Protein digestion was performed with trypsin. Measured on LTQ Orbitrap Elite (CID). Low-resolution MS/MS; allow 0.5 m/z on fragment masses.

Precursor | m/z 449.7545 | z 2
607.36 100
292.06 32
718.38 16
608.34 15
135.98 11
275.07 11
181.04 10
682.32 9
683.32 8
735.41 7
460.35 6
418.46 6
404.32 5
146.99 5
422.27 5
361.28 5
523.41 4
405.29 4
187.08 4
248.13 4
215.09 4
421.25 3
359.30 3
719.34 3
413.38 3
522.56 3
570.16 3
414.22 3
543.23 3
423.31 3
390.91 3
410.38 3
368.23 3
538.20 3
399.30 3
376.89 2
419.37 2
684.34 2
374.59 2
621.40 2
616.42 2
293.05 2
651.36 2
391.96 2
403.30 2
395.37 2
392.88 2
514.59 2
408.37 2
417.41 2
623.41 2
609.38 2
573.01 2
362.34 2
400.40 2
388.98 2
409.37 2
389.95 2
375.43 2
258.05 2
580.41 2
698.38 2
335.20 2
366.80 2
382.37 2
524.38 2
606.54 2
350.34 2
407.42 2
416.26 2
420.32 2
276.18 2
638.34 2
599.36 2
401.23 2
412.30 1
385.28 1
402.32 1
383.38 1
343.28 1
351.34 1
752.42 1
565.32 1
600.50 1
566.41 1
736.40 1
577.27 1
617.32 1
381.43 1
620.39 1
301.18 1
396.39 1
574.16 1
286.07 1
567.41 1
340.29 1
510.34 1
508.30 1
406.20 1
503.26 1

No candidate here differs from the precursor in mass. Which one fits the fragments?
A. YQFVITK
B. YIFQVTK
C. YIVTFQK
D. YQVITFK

YQFVITK, choice A. Matched b and y ion counts: 11 for A, 6 for B, 7 for C and 9 for D.

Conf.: 0.99
Fragment assignments:
- 146.99: y1
- 248.13: y2
- 275.07: b2-NH3
- 292.06: b2
- 361.28: y3
- 421.25: b3-H2O
- 460.35: y4
- 538.20: b4
- 607.36: y5
- 608.34: y5 isotope
- 651.36: b5
- 718.38: y6-NH3
- 719.34: y6-NH3 isotope